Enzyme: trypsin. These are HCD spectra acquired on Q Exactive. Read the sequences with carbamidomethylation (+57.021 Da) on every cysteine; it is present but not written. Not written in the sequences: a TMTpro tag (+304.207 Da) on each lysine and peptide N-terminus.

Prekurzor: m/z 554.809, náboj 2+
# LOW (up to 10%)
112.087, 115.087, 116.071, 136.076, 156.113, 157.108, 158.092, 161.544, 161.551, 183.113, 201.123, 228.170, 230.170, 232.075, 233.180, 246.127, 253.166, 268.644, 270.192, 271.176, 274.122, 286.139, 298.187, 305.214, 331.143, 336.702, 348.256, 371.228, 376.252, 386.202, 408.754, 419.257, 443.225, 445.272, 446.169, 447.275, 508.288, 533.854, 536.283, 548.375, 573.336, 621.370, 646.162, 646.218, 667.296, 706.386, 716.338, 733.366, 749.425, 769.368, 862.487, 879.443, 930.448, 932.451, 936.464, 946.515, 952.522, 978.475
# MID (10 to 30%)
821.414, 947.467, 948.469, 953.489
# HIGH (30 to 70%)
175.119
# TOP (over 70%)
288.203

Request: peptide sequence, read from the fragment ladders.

Charge 2+ and m/z 554.809 put the neutral mass of the precursor at 1107.603 Da.

Here is the y series, read from the C-terminus and starting from water plus a proton (19.018):
y1 175.119: +156.101 = R
y2 288.203: +113.084 = L/I
y? 573.336: +285.133 = a gap that could be E + R, or V + W
y? 733.366: +160.030 = C(+57.02)
MH+ - last y ion: 375.24 = A with the terminal +304.21

The b series goes from the N-terminus, and its starting value is a proton (1.007):
b1 376.252: +375.245 = A with the terminal +304.21
b2 536.283: +160.031 = C(+57.02)
b4 706.386: +170.103 = a gap that could be A + V, or G + L/I
b5 821.414: +115.028 = D
From the end of the b ladder to the whole peptide (MH+, less water): 269.19 = a gap that could be L/I + R

These steps get as far as AC{170.103}DLR, leaving the gaps open. L is written for L/I.

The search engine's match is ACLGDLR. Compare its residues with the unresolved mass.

170.103 = LG (calculated 170.106)
Calculated mass 1107.603 Da; observed 1107.603 Da.

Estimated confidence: highly likely
Peak annotations:
175.119 → y1
288.203 → y2
573.336 → y5
733.366 → y6
376.252 → b1
536.283 → b2
706.386 → b4
821.414 → b5
157.108 → y1-18
158.092 → y1-17
270.192 → y2-18
271.176 → y2-17
386.202 → y3-17
443.225 → y4-17
716.338 → y6-17
348.256 → a1
508.288 → a2
621.370 → a3
246.127 → CL-28 internal
274.122 → CL internal
286.139 → LGD internal
331.143 → CLG internal
446.169 → CLGD internal
112.087 → imm. R-17
305.214 → tag ion